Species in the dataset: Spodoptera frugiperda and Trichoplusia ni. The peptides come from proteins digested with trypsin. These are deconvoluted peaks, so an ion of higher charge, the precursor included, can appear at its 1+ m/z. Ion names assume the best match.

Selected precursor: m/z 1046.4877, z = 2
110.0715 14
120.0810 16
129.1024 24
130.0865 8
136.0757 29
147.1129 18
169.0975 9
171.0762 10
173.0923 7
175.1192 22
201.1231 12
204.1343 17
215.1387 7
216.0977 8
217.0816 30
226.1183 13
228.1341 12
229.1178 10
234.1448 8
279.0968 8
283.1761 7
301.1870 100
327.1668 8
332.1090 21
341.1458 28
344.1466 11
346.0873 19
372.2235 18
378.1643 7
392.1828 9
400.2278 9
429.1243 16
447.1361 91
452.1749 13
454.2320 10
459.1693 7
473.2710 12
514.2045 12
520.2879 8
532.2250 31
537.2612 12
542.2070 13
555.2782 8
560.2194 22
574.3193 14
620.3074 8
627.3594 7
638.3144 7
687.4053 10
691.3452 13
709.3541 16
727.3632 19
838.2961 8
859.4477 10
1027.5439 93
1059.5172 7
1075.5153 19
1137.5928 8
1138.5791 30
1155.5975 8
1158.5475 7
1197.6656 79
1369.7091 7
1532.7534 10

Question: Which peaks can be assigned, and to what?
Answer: {"147.11": "y1", "204.13": "y2", "301.19": "y3", "372.22": "y4", "473.27": "y5", "574.32": "y6", "687.41": "y7", "859.45": "y9", "1027.54": "y11", "1155.60": "y12", "1532.75": "y15", "217.08": "b2", "332.11": "b3", "447.14": "b4", "560.22": "b5", "129.10": "y1-18", "130.09": "y1-17", "283.18": "y3-18", "1137.59": "y12-18", "1138.58": "y12-17", "429.12": "b4-18", "542.21": "b5-18", "532.23": "a5", "169.10": "internal-PA", "173.09": "internal-TA", "201.12": "internal-DI-28", "215.14": "internal-LT", "226.12": "internal-QP", "228.13": "internal-VQ", "229.12": "internal-DI", "279.10": "internal-YD", "327.17": "internal-TAPG", "341.15": "internal-PAGD", "344.15": "internal-DDI", "346.09": "internal-DDD", "378.16": "internal-YDV", "392.18": "internal-DIY", "454.23": "internal-PAGDL", "459.17": "internal-DDDI", "555.28": "internal-PAGDLT", "136.08": "immonium Y"}

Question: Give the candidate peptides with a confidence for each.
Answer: TDDDIYDVQPAGDLTTAPGK
ID confidence: firm

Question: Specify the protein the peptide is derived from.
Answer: SFRICE_013382 (SFRICE_013382, A0A2H1VTD8, Spodoptera frugiperda), residues 764 to 783 (shared; other genes: 1).